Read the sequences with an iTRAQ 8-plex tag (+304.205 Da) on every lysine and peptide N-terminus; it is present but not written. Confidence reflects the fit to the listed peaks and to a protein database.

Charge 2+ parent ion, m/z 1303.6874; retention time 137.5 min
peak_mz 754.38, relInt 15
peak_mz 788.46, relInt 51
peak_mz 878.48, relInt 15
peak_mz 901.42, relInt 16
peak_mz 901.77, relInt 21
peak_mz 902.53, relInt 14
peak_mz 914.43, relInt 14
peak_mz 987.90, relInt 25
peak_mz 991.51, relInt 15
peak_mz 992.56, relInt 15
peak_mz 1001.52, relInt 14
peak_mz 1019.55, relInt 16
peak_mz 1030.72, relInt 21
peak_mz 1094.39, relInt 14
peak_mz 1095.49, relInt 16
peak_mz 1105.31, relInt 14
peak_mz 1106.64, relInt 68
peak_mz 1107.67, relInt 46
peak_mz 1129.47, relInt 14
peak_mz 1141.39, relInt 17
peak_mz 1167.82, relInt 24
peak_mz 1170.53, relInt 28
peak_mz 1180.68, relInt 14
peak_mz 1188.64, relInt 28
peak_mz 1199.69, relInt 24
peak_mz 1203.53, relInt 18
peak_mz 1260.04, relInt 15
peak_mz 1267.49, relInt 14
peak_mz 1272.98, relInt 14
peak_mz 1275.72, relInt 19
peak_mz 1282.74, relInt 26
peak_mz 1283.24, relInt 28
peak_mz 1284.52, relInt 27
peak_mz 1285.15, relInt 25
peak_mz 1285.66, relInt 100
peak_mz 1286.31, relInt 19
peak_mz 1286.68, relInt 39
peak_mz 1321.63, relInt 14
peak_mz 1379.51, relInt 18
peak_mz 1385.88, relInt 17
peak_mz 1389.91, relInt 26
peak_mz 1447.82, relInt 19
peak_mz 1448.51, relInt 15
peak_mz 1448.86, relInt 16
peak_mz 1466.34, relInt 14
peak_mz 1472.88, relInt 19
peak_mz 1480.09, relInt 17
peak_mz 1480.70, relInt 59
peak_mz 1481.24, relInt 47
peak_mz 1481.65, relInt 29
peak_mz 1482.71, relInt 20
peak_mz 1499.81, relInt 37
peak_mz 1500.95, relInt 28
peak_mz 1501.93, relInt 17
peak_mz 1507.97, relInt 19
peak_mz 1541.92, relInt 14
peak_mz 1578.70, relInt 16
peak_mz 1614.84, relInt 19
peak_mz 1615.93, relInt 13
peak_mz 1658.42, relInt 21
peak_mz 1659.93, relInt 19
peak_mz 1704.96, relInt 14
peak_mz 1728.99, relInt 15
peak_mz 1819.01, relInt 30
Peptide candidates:
#1 ELTTEIDNNIEQ[+0.9840]ISSYK (possible)
#2 ELTTEIDNNIEQISSYK at M+1 (possible)
Protein: Keratin, type I cytoskeletal 10 (KRT10, P13645)
Position in protein: 346-362
Taxon: Homo sapiens
Ion assignments, taking the likeliest candidate:
peak_mz 754.38, relInt 15, annotation ?
peak_mz 788.46, relInt 51, annotation y4
peak_mz 878.48, relInt 15, annotation b5
peak_mz 901.42, relInt 16, annotation ?
peak_mz 901.77, relInt 21, annotation y5
peak_mz 902.53, relInt 14, annotation ?
peak_mz 914.43, relInt 14, annotation ?
peak_mz 987.90, relInt 25, annotation ?
peak_mz 991.51, relInt 15, annotation b6
peak_mz 992.56, relInt 15, annotation ?
peak_mz 1001.52, relInt 14, annotation ?
peak_mz 1019.55, relInt 16, annotation ?
peak_mz 1030.72, relInt 21, annotation y6
peak_mz 1094.39, relInt 14, annotation ?
peak_mz 1095.49, relInt 16, annotation ?
peak_mz 1105.31, relInt 14, annotation ?
peak_mz 1106.64, relInt 68, annotation b7
peak_mz 1107.67, relInt 46, annotation b7 13C
peak_mz 1129.47, relInt 14, annotation ?
peak_mz 1141.39, relInt 17, annotation ?
peak_mz 1167.82, relInt 24, annotation ?
peak_mz 1170.53, relInt 28, annotation ?
peak_mz 1180.68, relInt 14, annotation ?
peak_mz 1188.64, relInt 28, annotation ?
peak_mz 1199.69, relInt 24, annotation ?
peak_mz 1203.53, relInt 18, annotation ?
peak_mz 1260.04, relInt 15, annotation ?
peak_mz 1267.49, relInt 14, annotation ?
peak_mz 1272.98, relInt 14, annotation y8
peak_mz 1275.72, relInt 19, annotation ?
peak_mz 1282.74, relInt 26, annotation ?
peak_mz 1283.24, relInt 28, annotation ?
peak_mz 1284.52, relInt 27, annotation ?
peak_mz 1285.15, relInt 25, annotation ?
peak_mz 1285.66, relInt 100, annotation ?
peak_mz 1286.31, relInt 19, annotation ?
peak_mz 1286.68, relInt 39, annotation ?
peak_mz 1321.63, relInt 14, annotation ?
peak_mz 1379.51, relInt 18, annotation ?
peak_mz 1385.88, relInt 17, annotation ?
peak_mz 1389.91, relInt 26, annotation ?
peak_mz 1447.82, relInt 19, annotation b10
peak_mz 1448.51, relInt 15, annotation ?
peak_mz 1448.86, relInt 16, annotation ?
peak_mz 1466.34, relInt 14, annotation ?
peak_mz 1472.88, relInt 19, annotation ?
peak_mz 1480.09, relInt 17, annotation ?
peak_mz 1480.70, relInt 59, annotation ?
peak_mz 1481.24, relInt 47, annotation ?
peak_mz 1481.65, relInt 29, annotation ?
peak_mz 1482.71, relInt 20, annotation ?
peak_mz 1499.81, relInt 37, annotation ?
peak_mz 1500.95, relInt 28, annotation ?
peak_mz 1501.93, relInt 17, annotation ?
peak_mz 1507.97, relInt 19, annotation ?
peak_mz 1541.92, relInt 14, annotation ?
peak_mz 1578.70, relInt 16, annotation ?
peak_mz 1614.84, relInt 19, annotation ?
peak_mz 1615.93, relInt 13, annotation ?
peak_mz 1658.42, relInt 21, annotation ?
peak_mz 1659.93, relInt 19, annotation ?
peak_mz 1704.96, relInt 14, annotation ?
peak_mz 1728.99, relInt 15, annotation y12
peak_mz 1819.01, relInt 30, annotation b13

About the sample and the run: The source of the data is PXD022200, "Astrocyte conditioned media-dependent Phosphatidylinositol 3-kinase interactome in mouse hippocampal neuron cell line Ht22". The analysed material came from Mus musculus. The sample: strain: Ht22; material: cells; extract: PI3K p85 immunoprecipitate; mixed channels: astrocyte conditioned media x3, cell-free media x3, blocking-peptide negative control. Digestion was done with trypsin. These are CID spectra acquired on Orbitrap Fusion. MS2 resolution: low (0.5 m/z tolerance).